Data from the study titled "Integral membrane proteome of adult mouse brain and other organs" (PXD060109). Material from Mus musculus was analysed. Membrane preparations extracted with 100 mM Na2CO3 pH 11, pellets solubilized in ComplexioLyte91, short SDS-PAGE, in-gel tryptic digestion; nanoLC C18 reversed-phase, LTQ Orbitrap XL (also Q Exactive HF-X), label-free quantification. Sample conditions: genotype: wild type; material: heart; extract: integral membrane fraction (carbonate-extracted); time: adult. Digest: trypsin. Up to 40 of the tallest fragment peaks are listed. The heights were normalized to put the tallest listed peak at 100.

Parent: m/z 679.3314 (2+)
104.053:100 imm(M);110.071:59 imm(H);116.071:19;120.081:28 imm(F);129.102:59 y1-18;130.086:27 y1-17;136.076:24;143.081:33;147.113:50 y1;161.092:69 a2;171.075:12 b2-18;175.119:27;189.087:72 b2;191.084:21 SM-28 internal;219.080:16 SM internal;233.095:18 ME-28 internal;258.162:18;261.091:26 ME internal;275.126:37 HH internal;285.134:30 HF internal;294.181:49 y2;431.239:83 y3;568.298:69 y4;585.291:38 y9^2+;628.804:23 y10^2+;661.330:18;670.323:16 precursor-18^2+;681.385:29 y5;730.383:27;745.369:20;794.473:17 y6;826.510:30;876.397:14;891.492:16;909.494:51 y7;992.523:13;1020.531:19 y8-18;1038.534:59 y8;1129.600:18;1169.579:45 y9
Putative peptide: TSMES(fo)LIHHFK
Assignment confidence: fairly confident
Mods: formylation on S5; Error: -1.0 ppm; Share of listed intensity explained: 80%; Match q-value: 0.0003; Source protein: NADH dehydrogenase [ubiquinone] iron-sulfur protein 2, mitochondrial (Ndufs2, Q91WD5); Location: 373-383